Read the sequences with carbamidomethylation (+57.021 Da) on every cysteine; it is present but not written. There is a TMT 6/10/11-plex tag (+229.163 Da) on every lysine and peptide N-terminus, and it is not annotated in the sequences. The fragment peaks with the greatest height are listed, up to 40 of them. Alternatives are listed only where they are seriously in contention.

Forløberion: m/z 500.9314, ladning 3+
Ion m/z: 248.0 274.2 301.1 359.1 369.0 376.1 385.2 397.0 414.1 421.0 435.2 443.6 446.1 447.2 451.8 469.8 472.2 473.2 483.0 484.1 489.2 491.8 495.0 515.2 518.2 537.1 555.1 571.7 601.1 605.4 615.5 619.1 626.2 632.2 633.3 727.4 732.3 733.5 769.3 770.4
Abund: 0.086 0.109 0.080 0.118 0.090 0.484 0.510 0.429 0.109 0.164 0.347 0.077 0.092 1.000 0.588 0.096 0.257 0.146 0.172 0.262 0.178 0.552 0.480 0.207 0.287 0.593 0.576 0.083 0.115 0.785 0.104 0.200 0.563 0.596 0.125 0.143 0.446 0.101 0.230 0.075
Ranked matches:
1. SSQSLHCLSPR (secure)
Mods: only the fixed ones; Mass error: +0.4 ppm; Intensity explained: 37%; Cleavages seen: 6 of 10; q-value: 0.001; Precursor neutral mass: 1499.772 Da; Stretches of unproven order: S1-S4, P10-R11
Ions assigned: y3 at 359.1, a2 at 376.1, y6²⁺ at 385.2, b6²⁺ at 435.2, y4 at 472.2, p-H2O³⁺ at 495.0, b7²⁺ or b3-NH3 at 515.2, b8²⁺ at 571.7, b9²⁺ at 615.5, b4 at 619.1, y5 at 632.2, y5+i at 633.3, b5 at 732.3, y6 at 769.3, y6+i at 770.4

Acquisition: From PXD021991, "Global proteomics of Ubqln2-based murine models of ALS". The study covers Homo sapiens and Mus musculus. Sample conditions: material: hippocampus; tmt channels: Ubqln2 knockout and wild type littermates mixed; method: TMT10-plex SPS-MS3, Orbitrap Fusion; fraction: 6. The digesting enzyme was trypsin. Fragmentation by CID. Low-resolution MS/MS; allow 0.5 m/z on fragment masses.